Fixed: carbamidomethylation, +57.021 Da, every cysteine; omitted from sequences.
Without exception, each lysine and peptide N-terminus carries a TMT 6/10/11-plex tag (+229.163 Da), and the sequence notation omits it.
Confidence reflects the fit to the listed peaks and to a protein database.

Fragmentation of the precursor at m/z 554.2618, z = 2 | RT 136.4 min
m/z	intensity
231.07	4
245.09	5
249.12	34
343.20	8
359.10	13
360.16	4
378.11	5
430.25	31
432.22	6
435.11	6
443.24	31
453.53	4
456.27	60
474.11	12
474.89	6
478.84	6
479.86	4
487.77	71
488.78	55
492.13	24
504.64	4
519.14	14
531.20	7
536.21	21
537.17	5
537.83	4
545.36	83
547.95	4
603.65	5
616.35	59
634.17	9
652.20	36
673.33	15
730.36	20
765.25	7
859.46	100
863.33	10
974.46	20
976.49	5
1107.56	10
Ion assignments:
ion	m/z
y2	249.12
y3	378.11
y4	435.11
y5	492.13
y6	652.20
y7	765.25
b1	343.20
b2	456.27
b3	616.35
b4	673.33
b5	730.36
b6	859.46
b7	974.46
y2-H2O	231.07
y5-H2O	474.11
y6-H2O	634.17
precursor-H2O++	545.36
Ranked matches:
#1 LLCGGEDD: 0.99
Mods: only the fixed ones
Formula: C42[13C]4H75N10[15N]O18S
Calculated mass: 1106.5117 Da
Bonds covered: 7 of 7
Measured neutral mass: 1106.509 Da
Specificity: one end was not made by the enzyme

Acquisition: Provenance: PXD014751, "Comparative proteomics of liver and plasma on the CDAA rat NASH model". organism=Rattus norvegicus. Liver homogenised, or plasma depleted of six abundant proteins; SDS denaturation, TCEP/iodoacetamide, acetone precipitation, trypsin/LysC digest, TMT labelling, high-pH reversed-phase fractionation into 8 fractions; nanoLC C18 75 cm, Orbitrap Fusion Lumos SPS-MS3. Experimental condition: strain: Han Wistar (RjHan:WI); time: 12 weeks on diet; diet: CDAA and CSAA animals mixed in one TMT plex. The protease used was trypsin. Instrument used: Orbitrap Fusion Lumos. Fragmentation used: CID. MS2 resolution: low (0.5 m/z tolerance).